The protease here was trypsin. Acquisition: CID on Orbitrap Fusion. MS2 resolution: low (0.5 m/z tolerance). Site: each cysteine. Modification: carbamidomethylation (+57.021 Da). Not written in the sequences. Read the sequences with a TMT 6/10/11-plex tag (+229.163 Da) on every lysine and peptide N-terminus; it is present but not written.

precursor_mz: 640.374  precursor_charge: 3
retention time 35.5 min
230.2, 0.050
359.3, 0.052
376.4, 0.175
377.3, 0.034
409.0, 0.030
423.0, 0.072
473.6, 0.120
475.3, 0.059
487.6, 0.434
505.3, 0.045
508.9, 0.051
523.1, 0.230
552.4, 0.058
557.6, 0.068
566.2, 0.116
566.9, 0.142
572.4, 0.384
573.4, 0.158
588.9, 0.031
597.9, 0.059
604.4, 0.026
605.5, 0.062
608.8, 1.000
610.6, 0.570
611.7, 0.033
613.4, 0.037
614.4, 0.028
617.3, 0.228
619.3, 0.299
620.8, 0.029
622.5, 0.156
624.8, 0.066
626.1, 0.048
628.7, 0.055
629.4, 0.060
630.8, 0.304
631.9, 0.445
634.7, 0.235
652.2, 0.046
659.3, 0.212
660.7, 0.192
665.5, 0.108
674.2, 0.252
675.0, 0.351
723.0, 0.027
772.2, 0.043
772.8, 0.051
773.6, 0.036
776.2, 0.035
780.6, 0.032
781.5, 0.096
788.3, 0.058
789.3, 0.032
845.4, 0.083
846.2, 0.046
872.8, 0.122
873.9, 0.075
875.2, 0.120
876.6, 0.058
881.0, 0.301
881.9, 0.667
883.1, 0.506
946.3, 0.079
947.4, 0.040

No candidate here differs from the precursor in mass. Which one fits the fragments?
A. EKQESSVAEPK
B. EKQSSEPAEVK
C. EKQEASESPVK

C

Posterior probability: 99%
Marked peaks: y1 (376.4); y2 (475.3); y3 (572.4); y4 (659.3); y5 (788.3); y6 (875.2); y7^2 (473.6); b4^2 (487.6); b5^2 (523.1); b6^2 (566.2); b7^2 (630.8); b8^2 (674.2); b9^2 (723.0); b8-H2O^2 (665.5); prec-H2O^3 (634.7); y1 13C (377.3); y3 13C (573.4); y5 13C (789.3)